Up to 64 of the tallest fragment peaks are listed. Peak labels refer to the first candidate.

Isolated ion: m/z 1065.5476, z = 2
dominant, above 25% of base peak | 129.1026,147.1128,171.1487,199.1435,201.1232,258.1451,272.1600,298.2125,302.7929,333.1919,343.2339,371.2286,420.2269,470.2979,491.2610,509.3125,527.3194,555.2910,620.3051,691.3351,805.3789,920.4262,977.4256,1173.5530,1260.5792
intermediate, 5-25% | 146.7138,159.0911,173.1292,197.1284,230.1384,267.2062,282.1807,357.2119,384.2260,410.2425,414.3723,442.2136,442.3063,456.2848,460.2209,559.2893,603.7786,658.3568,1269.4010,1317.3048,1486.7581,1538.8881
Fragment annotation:
y1: 147.1128
y2: 333.1919
y3: 420.2269
y4: 491.2610
y5: 620.3051
y6: 691.3351
y7: 805.3789
y8: 920.4262
y9: 977.4256
y11: 1173.5530
y12: 1260.5792
b2: 199.1435
b3: 298.2125
b5: 456.2848
y1-H2O: 129.1026
a2: 171.1487
internal VT-CO: 173.1292
internal PV: 197.1284
internal VT: 201.1232
internal VTG: 258.1451
internal TGL: 272.1600
internal VVTG: 357.2119
internal VTGL: 371.2286
immonium W: 159.0911
ID: VVVTGLGMLSPVGN[Deamidated]NAEASWK - 80%; else VVVTGLGMLSPVGNN[Deamidated]AEASWK - 20%
Too few site-determining ions to place the modification firmly.
Neutral mass: 2129.081 Da

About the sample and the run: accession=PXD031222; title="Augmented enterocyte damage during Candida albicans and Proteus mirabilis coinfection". The study's record names Candida albicans and Proteus mirabilis HI4320. Experimental condition: strain: HI4320; medium: KBM cell culture medium; treatment: none (unconditioned medium); time: 5 h. The digest was prepared with trypsin. The data come from Q Exactive HF.